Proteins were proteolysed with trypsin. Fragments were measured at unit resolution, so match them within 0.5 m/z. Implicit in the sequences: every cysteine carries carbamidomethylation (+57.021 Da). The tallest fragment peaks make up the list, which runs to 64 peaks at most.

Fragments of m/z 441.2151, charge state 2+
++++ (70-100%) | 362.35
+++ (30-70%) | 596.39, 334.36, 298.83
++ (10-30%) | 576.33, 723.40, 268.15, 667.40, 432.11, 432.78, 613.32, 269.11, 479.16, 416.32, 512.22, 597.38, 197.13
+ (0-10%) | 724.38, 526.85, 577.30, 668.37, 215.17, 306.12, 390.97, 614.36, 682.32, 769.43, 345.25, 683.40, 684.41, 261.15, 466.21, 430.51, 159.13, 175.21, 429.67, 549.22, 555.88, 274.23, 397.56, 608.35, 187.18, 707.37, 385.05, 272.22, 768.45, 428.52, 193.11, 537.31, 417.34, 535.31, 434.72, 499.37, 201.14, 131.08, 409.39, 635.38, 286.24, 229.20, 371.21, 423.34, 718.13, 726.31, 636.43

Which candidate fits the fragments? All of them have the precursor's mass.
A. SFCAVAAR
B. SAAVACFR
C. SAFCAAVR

Answer: C
Matched b and y fragment ions: 6 for A, 6 for B and 14 for C.

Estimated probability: 99%
Annotation: y1 175.21, y2 274.23, y3 345.25, y4 416.32, y5 576.33, y6 723.40, y6^2+ 362.35, b2 159.13, b3 306.12, b4 466.21, b5 537.31, b6 608.35, b7 707.37, a2 131.08, p-H2O^2+ 432.11, y4 isotope 417.34, y5 isotope 577.30, y6 isotope 724.38